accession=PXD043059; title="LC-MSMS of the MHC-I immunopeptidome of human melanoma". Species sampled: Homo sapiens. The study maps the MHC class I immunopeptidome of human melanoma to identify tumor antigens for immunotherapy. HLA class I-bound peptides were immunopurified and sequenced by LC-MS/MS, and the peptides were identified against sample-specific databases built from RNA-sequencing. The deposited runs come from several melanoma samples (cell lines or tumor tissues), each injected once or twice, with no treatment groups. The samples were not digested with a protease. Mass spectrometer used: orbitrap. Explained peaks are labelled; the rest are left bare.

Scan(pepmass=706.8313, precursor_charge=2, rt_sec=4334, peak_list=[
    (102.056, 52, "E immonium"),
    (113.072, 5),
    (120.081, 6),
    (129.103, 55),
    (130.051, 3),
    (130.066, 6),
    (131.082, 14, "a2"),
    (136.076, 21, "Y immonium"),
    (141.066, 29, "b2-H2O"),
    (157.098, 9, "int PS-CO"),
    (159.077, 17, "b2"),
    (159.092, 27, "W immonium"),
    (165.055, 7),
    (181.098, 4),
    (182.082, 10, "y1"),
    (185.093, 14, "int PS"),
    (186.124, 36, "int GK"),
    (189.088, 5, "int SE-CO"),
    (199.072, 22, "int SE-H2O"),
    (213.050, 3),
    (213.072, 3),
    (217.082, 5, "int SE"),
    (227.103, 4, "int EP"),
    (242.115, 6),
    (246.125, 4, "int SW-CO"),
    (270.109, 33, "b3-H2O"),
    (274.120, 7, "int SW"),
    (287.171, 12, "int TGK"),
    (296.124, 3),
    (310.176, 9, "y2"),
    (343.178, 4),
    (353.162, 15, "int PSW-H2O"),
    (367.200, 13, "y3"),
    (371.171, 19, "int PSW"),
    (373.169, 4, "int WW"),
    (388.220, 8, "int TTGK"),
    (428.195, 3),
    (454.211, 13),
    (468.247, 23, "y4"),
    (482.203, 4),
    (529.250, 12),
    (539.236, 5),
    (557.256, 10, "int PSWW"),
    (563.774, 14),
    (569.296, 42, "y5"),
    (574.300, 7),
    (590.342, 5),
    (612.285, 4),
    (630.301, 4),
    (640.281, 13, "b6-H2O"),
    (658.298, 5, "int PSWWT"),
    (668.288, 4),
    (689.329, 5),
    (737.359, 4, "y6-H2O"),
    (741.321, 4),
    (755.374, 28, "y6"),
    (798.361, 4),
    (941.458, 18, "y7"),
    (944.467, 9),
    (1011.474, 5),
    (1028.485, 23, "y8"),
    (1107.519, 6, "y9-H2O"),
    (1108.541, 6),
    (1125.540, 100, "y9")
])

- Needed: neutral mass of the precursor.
  Evaluating 2 × (m/z − 1.00728) gives 1411.648 Da.

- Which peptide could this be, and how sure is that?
  ASEPSWWTTGKY
Posterior probability: 99%